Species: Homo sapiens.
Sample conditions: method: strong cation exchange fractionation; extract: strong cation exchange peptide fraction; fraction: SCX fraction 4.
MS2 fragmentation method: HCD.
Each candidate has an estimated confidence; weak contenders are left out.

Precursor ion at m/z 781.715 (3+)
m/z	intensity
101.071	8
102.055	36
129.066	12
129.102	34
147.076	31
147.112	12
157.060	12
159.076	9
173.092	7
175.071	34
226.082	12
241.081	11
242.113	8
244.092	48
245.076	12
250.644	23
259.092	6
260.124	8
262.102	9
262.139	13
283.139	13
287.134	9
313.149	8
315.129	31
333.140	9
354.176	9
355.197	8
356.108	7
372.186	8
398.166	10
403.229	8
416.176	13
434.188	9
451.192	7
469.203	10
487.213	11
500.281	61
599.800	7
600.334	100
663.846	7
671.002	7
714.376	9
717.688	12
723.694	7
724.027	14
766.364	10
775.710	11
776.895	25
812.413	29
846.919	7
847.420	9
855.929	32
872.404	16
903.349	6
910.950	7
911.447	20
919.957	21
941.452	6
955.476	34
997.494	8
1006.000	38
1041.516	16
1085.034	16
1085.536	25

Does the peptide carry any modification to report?
Negative.

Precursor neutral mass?
Taking the proton mass 1.00728 off the m/z and then multiplying by 3 gives 2342.123 Da.

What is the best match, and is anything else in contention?
SSSATAQGTPEKKEEPDPLQDK - 99%

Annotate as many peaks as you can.
147.112: y1; 262.139: y2; 600.334: y5; 812.413: y7; 941.452: y8; 599.800: y10 2+; 663.846: y11 2+; 776.895: y13 2+; 855.929: y15 2+; 919.957: y16 2+; 955.476: y17 2+; 1006.000: y18 2+; 1085.034: y20 2+; 723.694: y20 3+; 175.071: b2; 262.102: b3; 333.140: b4; 434.188: b5; 766.364: b15 2+; 872.404: b17 2+; 129.102: y1-H2O; 372.186: y3-H2O; 846.919: y15-H2O 2+; 847.420: y15-NH3 2+; 910.950: y16-H2O 2+; 911.447: y16-NH3 2+; 997.494: y18-NH3 2+; 157.060: b2-H2O; 244.092: b3-H2O; 315.129: b4-H2O; 416.176: b5-H2O; 487.213: b6-H2O; 147.076: a2; 775.710: precursor-H2O 3+; 159.076: internal SA; 173.092: internal AT; 241.081: internal EE-H2O; 242.113: internal SAT-H2O; 259.092: internal EE; 260.124: internal SAT; 287.134: internal QGT; 355.197: internal PEK; 101.071: imm Q; 102.055: imm E; 724.027: y20 3+ iso1; 1085.536: y20 2+ iso1